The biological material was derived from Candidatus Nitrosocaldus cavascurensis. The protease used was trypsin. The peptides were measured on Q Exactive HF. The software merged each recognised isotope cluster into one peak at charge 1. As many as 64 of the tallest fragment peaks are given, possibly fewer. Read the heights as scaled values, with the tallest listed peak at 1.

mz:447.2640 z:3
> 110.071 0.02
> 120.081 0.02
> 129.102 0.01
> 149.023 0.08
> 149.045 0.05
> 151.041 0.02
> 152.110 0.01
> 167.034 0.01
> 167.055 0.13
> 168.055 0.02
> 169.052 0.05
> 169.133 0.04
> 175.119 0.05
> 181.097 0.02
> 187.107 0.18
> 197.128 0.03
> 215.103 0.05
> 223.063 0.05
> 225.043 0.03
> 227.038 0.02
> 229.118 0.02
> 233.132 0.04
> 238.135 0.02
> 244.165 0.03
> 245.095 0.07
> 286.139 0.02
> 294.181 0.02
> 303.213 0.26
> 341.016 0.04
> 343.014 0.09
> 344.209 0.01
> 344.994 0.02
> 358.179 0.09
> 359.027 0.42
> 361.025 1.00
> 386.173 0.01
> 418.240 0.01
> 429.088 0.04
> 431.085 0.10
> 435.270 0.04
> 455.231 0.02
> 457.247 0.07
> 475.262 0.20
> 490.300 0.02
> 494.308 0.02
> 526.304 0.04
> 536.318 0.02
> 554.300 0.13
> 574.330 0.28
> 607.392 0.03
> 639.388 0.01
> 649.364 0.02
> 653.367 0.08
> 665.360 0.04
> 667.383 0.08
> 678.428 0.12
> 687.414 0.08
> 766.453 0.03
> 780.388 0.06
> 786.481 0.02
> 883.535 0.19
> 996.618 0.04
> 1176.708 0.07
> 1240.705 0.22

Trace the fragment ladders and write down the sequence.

Precursor neutral mass is 1338.770 Da (m/z 447.2640, charge state 3+).

y ladder, read from the C-terminal end, beginning with water plus a proton (19.018):
y1 175.119: +156.101 = R
y2 303.213: +128.094 = K
y3 418.240: +115.027 = D
y4 475.262: +57.022 = G
y5 574.330: +99.068 = V
y6 687.414: +113.084 = L/I
y7 786.481: +99.067 = V
y8 883.535: +97.054 = P
y9 996.618: +113.083 = L/I
y11 1240.705: +244.087 = possibly D + E, or M(+15.99) + P (order not shown)
From the end of the y ladder to the whole peptide (MH+): 99.07 = V

The b-ion series, read from the N-terminus, with a start of 1.007 (one proton):
b2 197.128: +196.121 = possibly P + V (order not shown)
b4 457.247: +260.119 = possibly L/I + M(+15.99), or P + Y (order not shown)
b5 554.300: +97.053 = P
b6 653.367: +99.067 = V
b7 766.453: +113.086 = L/I

Joining the ladders at b 197.128 and y 1240.705: 97.05 = P
Joining the ladders at b 197.128 and y 996.618: 147.04 = M(+15.99)

VPM[Oxidation]LPVLVGDKR, calculated mass 1338.769 Da, is the peptide that was matched. The mass differences alone cannot distinguish L from I.

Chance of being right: 99%
Fragment ions: 152.110 y2 2+, 169.133 a2, 175.119 y1, 197.128 b2, 238.135 y4 2+, 303.213 y2, 344.209 y6 2+, 358.179 PM[Oxidation]L internal, 418.240 y3, 455.231 PM[Oxidation]LP internal, 457.247 b4, 475.262 y4, 490.300 y9-NH3 2+, 526.304 a5, 554.300 b5, 574.330 y5, 653.367 b6, 667.383 PM[Oxidation]LPVL internal, 687.414 y6, 766.453 b7, 786.481 y7, 883.535 y8, 996.618 y9, 1176.708 y11-CH4SO, 1240.705 y11